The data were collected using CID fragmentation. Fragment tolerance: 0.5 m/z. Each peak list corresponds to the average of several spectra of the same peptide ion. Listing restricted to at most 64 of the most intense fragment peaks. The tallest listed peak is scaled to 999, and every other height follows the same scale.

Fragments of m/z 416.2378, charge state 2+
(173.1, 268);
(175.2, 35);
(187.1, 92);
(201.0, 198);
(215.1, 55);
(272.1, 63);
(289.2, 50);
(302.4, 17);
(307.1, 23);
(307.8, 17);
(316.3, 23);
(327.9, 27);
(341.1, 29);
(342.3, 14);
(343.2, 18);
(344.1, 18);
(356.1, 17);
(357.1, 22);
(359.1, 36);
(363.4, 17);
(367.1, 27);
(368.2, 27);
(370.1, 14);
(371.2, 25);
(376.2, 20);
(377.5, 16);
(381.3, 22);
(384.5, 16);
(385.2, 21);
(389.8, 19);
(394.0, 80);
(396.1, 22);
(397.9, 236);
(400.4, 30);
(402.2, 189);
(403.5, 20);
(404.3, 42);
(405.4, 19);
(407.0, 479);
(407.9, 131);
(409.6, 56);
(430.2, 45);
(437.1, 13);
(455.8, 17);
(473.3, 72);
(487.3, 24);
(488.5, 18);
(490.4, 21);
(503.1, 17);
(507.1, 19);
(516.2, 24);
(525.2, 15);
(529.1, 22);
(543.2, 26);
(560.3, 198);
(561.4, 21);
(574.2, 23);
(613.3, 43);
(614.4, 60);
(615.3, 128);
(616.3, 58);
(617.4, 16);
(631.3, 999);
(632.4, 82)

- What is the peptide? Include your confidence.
  SIASALNR [99%]

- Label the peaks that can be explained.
  a2 (173.1) | y1 (175.2) | b2 (201.0) | y2 (289.2) | b4-H2O (341.1) | b4 (359.1) | y3-NH3 (385.2) | y3 (402.2) | prec-H2O(2+) (407.0) | b5 (430.2) | y4 (473.3) | y5 (560.3) | y5 13C (561.4) | y6-H2O (613.3) | y6 (631.3) | y6 13C (632.4)